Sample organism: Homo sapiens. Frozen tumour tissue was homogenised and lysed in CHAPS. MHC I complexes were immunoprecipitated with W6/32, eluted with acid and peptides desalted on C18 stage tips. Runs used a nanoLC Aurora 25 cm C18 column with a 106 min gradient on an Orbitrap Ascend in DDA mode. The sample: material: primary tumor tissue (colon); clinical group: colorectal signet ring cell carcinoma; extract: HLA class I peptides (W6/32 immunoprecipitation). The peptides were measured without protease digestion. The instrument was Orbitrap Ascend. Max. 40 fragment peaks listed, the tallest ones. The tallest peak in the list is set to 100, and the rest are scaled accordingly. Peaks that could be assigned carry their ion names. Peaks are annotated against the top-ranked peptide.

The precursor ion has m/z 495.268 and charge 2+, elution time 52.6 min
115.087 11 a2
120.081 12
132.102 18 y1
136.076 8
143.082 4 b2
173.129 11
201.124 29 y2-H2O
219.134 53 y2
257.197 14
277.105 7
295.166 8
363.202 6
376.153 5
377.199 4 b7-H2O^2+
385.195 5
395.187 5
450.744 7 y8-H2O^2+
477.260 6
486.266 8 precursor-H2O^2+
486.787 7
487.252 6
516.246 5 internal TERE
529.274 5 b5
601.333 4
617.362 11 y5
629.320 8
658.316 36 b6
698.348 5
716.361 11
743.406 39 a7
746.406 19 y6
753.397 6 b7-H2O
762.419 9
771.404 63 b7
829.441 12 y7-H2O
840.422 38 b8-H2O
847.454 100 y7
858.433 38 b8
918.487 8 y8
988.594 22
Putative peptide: AATEREISL (confidence 0.99)
Modifications: none | Chemical formula: C41H72N12O16 | Calculated monoisotopic mass: 988.5189 Da | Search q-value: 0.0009 | Taxon: Homo sapiens | Neutral mass: 988.521 Da | Order not shown by the fragments: none